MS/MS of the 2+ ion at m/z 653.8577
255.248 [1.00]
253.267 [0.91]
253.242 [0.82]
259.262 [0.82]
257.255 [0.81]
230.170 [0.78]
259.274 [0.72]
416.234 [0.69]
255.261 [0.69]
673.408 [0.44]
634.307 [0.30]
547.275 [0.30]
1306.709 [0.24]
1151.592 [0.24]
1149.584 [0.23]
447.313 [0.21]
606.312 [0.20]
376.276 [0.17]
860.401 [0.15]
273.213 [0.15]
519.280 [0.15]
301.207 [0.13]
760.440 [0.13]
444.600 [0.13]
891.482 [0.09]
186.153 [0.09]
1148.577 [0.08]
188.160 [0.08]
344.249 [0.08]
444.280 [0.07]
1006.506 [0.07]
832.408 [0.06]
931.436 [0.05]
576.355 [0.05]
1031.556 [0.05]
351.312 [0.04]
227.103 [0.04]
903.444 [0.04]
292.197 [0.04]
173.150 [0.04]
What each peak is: y1 at 376.276, y2 at 447.313, y3 at 576.355, y4 at 673.408, y5 at 760.440, y6 at 891.482, y7 at 1006.506, b1 at 301.207, b2 at 416.234, b3 at 547.275, b4 at 634.307, b6 at 860.401, b7 at 931.436, a1 at 273.213, a3 at 519.280, a4 at 606.312, a6 at 832.408, a7 at 903.444, precursor at 1306.709, intact tag at 230.170
Leading candidate: [+229.1629]-ADMSPEAK[+229.1629] 99%
Chemical formula: C50[13C]8H97N11[15N]2O18S
Theoretical neutral mass: 1305.7004 Da
Precursor mass error: +0.3 ppm
Explained intensity: 39%
Bonds covered: 7 of 7
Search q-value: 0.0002
Source protein: Mitochondrial import receptor subunit TOM7 homolog (MGAL_10B007197, A0A8B6HJA4)
Protein's organism: Mytilus galloprovincialis
Precursor neutral mass: 1305.701 Da
Residues the ladder does not order: none

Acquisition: Sampled organism(s): Mytilus galloprovincialis. The sample: material: oocytes; multiplexed conditions: seawater control, DMSO 1.5 M, ethylene glycol 1.5 M, each cryoprotectant with flash freezing or monitored slow freezing; fraction: 3. enzyme=trypsin. Instrument for these spectra: LTQ Orbitrap Elite.